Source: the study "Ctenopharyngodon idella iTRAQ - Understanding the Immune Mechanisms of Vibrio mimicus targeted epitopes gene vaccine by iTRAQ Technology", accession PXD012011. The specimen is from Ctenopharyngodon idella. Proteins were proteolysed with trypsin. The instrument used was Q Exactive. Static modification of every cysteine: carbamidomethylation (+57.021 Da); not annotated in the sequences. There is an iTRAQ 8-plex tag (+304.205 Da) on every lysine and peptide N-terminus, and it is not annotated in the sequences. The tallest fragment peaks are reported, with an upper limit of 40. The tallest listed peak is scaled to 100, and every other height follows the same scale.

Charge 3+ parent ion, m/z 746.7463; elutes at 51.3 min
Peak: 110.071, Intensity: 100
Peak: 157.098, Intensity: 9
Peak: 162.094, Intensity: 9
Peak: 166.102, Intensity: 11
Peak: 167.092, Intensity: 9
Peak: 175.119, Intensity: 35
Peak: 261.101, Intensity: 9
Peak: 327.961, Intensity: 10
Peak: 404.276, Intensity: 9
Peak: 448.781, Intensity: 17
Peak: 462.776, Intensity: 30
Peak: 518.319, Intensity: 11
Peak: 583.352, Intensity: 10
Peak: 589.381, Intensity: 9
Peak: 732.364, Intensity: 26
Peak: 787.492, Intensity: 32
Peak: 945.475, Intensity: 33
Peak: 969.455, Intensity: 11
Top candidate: VNVLGHLQQGGVPTPFDR (prob. 90%)
Modified residues: only the fixed ones; Elemental formula: C93[13C]7H160N29[15N]O28; Monoisotopic mass: 2237.2224 Da; Precursor mass error: -2.4 ppm; Matched intensity: 78%; Bonds covered: 8 of 17
Ions assigned:
imm. H	110.071
y1	175.119
y9	945.475
b5	787.492
b6²⁺	462.776
y6	732.364
b2	518.319
b8²⁺	583.352
b1	404.276
int(GV)	157.098